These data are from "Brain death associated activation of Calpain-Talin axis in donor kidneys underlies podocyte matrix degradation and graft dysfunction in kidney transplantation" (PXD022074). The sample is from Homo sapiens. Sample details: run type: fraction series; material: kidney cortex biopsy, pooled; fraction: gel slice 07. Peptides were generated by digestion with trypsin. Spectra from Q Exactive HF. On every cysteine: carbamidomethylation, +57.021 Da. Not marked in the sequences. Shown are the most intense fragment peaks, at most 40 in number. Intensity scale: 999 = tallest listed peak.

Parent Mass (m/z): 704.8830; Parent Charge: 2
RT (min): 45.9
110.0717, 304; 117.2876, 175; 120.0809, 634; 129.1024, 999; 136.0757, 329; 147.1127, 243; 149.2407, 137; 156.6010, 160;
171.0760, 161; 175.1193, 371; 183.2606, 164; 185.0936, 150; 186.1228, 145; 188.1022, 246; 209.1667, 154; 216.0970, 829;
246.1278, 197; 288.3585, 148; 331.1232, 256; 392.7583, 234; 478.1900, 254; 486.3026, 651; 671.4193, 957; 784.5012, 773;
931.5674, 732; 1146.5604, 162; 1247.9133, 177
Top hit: NTDFFIGKPTLR [very strong]
Mods: none | Calculated monoisotopic mass: 1407.7510 Da | Matched intensity: 62% | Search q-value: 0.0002 | Protein: Alpha-1,6-mannosylglycoprotein 6-beta-N-acetylglucosaminyltransferase A (MGAT5, Q09328) | Residues: 547-558 | Organism: Homo sapiens | Observed mass: 1407.751 Da
Assigned peaks:
120.0809 immonium F
175.1193 y1
186.1228 int. GK
188.1022 a2
216.0970 b2
331.1232 b3
392.7583 y7++
478.1900 b4
486.3026 y4
671.4193 y6
784.5012 y7
931.5674 y8